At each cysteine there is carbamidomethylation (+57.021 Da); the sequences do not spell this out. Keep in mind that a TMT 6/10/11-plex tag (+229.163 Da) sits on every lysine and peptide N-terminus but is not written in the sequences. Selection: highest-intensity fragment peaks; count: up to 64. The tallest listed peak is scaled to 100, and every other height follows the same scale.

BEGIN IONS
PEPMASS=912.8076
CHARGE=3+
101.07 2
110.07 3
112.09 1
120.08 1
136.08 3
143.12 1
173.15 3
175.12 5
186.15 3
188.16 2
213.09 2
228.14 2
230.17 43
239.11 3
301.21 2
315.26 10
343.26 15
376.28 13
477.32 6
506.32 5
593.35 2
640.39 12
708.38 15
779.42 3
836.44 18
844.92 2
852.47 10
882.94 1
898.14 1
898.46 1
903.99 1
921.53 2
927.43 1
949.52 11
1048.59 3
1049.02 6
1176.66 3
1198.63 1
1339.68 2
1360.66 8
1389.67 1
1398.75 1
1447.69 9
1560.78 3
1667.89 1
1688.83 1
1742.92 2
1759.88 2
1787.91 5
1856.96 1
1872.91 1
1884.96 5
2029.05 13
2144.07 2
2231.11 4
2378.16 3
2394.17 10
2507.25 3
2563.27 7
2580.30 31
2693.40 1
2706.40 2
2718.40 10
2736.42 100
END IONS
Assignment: unknown
Observed mass: 2735.401 Da

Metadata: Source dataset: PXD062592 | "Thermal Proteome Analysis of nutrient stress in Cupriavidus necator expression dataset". Derived from Cupriavidus necator H16. The sample: strain: H16; material: cells. The digesting enzyme was trypsin. Data were collected on Q Exactive. Fragment peaks have been charge-reduced to 1+ wherever their charge could be determined.